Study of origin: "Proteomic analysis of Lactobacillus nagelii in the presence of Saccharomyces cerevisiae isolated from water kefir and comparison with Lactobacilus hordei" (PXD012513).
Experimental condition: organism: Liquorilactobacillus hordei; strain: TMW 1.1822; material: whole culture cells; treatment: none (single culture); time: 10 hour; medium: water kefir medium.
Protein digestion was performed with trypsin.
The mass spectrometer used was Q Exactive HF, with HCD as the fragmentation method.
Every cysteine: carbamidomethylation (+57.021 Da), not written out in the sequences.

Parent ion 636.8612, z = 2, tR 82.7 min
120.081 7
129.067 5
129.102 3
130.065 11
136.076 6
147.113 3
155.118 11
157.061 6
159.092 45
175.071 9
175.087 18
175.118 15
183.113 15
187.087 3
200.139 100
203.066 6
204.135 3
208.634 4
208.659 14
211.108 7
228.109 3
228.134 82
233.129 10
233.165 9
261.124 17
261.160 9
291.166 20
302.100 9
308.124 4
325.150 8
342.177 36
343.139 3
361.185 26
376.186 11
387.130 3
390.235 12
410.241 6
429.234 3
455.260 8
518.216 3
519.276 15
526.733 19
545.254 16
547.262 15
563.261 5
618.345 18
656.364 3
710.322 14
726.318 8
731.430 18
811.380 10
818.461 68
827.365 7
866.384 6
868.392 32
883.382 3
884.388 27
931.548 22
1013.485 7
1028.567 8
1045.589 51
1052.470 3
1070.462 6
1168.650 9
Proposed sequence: NLNISLVEVSGK - 99%
PTMs: none
Theoretical neutral mass: 1271.7085 Da
Matched intensity: 50%
Bond coverage: 10 of 11
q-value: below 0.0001
Protein's organism: Liquorilactobacillus hordei
Precursor neutral mass: 1271.708 Da
Stretches of unproven order: N1-L2
Fragment assignments:
120.081 7 unassigned
129.067 5 unassigned
129.102 3 y1-18
130.065 11 unassigned
136.076 6 unassigned
147.113 3 y1
155.118 11 unassigned
157.061 6 unassigned
159.092 45 unassigned
175.071 9 unassigned
175.087 18 unassigned
175.118 15 unassigned
183.113 15 unassigned
187.087 3 unassigned
200.139 100 a2
203.066 6 unassigned
204.135 3 y2
208.634 4 unassigned
208.659 14 unassigned
211.108 7 b2-17
228.109 3 unassigned
228.134 82 b2
233.129 10 unassigned
233.165 9 unassigned
261.124 17 unassigned
261.160 9 unassigned
291.166 20 y3
302.100 9 unassigned
308.124 4 unassigned
325.150 8 b3-17
342.177 36 b3
343.139 3 unassigned
361.185 26 unassigned
376.186 11 unassigned
387.130 3 unassigned
390.235 12 y4
410.241 6 unassigned
429.234 3 int SLVE
455.260 8 b4
518.216 3 unassigned
519.276 15 y5
526.733 19 unassigned
545.254 16 unassigned
547.262 15 unassigned
563.261 5 unassigned
618.345 18 y6
656.364 3 unassigned
710.322 14 unassigned
726.318 8 unassigned
731.430 18 y7
811.380 10 unassigned
818.461 68 y8
827.365 7 unassigned
866.384 6 unassigned
868.392 32 unassigned
883.382 3 unassigned
884.388 27 unassigned
931.548 22 y9
1013.485 7 unassigned
1028.567 8 y10-17
1045.589 51 y10
1052.470 3 unassigned
1070.462 6 unassigned
1168.650 9 unassigned